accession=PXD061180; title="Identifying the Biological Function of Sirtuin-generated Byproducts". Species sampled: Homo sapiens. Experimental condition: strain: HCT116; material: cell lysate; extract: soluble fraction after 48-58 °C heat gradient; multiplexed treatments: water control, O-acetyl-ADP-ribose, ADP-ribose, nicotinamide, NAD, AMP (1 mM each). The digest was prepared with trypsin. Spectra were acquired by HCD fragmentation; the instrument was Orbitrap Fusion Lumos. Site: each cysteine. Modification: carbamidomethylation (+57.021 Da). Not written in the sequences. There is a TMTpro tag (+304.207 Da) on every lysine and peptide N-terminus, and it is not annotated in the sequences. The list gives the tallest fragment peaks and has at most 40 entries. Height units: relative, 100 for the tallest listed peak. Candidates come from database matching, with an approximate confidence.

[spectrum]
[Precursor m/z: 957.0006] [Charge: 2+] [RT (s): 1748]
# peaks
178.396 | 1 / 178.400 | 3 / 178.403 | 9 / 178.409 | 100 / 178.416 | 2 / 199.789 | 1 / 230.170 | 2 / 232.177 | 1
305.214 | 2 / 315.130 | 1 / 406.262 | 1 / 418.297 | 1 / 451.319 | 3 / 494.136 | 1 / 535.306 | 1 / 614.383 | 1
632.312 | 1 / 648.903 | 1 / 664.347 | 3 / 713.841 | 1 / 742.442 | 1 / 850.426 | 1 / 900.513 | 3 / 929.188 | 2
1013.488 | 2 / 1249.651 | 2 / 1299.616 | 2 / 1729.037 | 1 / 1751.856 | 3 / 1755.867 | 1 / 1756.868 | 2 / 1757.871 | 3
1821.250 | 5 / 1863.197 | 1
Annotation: y1 +K = 451.319, y2 +Y = 614.383, y3 +Q = 742.442, y5 +GT = 900.513, y7 +WY = 1249.651, b1 +T = 406.262, b2 +E = 535.306, b3 +E = 664.347, b4 +W = 850.426, b5 +Y = 1013.488, b8 +GTQ = 1299.616, cleaved tag = 305.214
Peptide matches:
1. TEEWYGTQYK - very likely
Modifications: only the fixed ones
Formula: C76[13C]14H131N15[15N]4O26
Calculated monoisotopic mass: 1911.9864 Da
Intensity explained: 14%
Protein's organism: Homo sapiens